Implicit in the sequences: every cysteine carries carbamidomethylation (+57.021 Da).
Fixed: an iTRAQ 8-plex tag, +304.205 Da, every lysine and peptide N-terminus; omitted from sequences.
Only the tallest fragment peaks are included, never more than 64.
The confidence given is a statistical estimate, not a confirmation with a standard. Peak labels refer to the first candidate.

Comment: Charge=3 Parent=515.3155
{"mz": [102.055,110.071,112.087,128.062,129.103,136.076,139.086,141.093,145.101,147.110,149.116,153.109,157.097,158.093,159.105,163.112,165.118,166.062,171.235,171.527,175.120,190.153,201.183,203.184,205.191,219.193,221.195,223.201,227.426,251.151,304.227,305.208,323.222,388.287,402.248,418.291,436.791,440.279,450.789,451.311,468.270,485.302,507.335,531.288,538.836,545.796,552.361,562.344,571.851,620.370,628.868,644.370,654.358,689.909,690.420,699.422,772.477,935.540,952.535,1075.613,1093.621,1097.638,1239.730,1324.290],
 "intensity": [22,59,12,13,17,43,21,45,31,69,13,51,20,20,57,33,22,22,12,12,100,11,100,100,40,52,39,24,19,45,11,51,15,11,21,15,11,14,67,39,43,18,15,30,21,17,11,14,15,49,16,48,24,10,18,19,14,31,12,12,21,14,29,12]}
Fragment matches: y1 +R at 175.120, y3 +NI at 402.248, y4 +E at 531.288, y5 +I at 644.370, y6++ +K at 538.836, b1 +Y at 468.270, b2++ +K at 450.789, b3++ +I at 507.335, b4++ +E at 571.851, b5++ +N at 628.868, y1-NH3 at 158.093, b5-NH3 at 1239.730, b5-NH3++ at 620.370, a1 at 440.279, immonium E at 102.055, immonium R-NH3 at 112.087, immonium Y at 136.076, intact tag at 305.208
Plausible peptides:
1. YKIENIR, 0.99
Modifications: only the fixed ones
Theoretical neutral mass: 1542.9343 Da
Precursor mass error: -6.3 ppm
Explained intensity: 33%
Neutral mass: 1542.925 Da
Order not fixed by the main ion series: none

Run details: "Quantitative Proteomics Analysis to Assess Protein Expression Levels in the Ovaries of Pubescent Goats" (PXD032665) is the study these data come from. The analysed material came from Capra hircus. Experimental condition: strain: Anhui white goat; material: ovary; itraq mix: prepubertal and pubertal ovaries. The protease used was trypsin. Which instrument? Q Exactive HF.